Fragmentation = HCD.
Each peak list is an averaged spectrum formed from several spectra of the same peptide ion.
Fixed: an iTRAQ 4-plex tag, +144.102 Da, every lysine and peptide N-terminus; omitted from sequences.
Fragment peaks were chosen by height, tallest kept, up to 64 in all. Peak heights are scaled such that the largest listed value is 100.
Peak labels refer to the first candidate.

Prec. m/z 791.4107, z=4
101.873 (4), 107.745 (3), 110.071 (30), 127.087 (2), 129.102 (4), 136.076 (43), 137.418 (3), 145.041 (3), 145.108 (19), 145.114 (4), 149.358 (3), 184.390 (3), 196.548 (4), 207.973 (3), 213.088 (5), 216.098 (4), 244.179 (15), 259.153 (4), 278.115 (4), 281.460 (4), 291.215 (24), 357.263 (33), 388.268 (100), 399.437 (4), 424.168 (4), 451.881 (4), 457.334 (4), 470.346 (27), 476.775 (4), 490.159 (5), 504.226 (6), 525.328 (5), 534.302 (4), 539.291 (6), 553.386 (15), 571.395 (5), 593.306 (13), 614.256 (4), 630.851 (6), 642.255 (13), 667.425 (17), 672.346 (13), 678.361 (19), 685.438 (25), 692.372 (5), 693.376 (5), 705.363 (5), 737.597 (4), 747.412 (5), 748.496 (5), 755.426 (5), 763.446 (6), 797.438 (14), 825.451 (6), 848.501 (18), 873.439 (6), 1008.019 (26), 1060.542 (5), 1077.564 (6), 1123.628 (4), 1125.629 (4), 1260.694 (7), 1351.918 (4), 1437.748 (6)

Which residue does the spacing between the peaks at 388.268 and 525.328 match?
The gap amounts to 137.060; the matching residue is histidine (H) at residue mass 137.059.

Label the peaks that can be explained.
y1 +K 291.215
y2 +P 388.268
y3 +H 525.328
y6 +ASN 797.438
y9 +NLV 1123.628
y10 +H 1260.694
y10^2 630.851
y16^2 1008.019
y16^3 672.346
b1 +V 244.179
b2 +I 357.263
b3 +I 470.346
b4 +T 571.395
b5 +N 685.438
b6 +Y 848.501
b8 +ND 1077.564
y12-NH3^2 747.412
b4-H2O 553.386
b5-H2O 667.425
b8-NH3 1060.542
int(PD) 213.088
int(TN) 216.098
int(NY) 278.115
int(PDYEH) 642.255
imm H 110.071
imm Y 136.076
whole tag 145.108

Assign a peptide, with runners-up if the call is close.
VIITNYNDAPDYEHIHNLVASNHPK
Assignment confidence: very high

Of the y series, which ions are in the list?
y1, y2, y3, y6, y9, y10 and y16.

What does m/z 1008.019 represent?
m/z 1008.019 corresponds to y16^2, i.e. the last 16 residues (PDYEHIHNLVASNHPK), charge 2+.

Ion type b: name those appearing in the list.
b1, b2, b3, b4, b5, b6 and b8.